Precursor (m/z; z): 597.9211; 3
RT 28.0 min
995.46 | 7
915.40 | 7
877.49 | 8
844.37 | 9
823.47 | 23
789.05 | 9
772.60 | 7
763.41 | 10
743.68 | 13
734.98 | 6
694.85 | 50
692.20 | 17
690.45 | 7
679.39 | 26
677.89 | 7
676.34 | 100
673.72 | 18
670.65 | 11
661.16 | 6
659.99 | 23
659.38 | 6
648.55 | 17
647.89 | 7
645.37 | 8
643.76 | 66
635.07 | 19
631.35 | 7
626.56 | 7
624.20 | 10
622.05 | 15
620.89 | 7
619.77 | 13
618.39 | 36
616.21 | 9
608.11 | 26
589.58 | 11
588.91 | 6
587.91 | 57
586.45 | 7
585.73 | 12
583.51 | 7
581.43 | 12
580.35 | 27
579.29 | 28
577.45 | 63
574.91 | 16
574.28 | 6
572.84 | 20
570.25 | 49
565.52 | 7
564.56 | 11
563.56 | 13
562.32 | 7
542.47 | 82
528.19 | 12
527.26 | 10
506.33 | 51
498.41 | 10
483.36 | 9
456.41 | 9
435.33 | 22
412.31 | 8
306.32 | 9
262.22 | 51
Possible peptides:
* TEGQSDPEANDAAAEMR [very strong, 99%]
Theoretical neutral mass: 1790.7377 Da
Cleavages seen: 10 of 16
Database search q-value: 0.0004
Measured neutral mass: 1790.741 Da
Labelled peaks:
306.32,y2
435.33,y3
506.33,y4
577.45,y5
648.55,y6
763.41,y7
877.49,y8
587.91,y11^2
645.37,y12^2
618.39,b6
844.37,b8
915.40,b9
572.84,b11^2
643.76,b13^2
679.39,b14^2
631.35,y6-NH3
772.60,y15-H2O^2
635.07,b13-H2O^2
670.65,b14-H2O^2
734.98,b15-H2O^2

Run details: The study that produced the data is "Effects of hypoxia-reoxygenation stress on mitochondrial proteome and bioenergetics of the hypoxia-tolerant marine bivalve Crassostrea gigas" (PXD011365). Sample organism: Magallana gigas. Recorded for this sample: material: gill mitochondria. Digestion enzyme: trypsin. The peptide ions were fragmented by CID. MS2 resolution: low (0.5 m/z tolerance).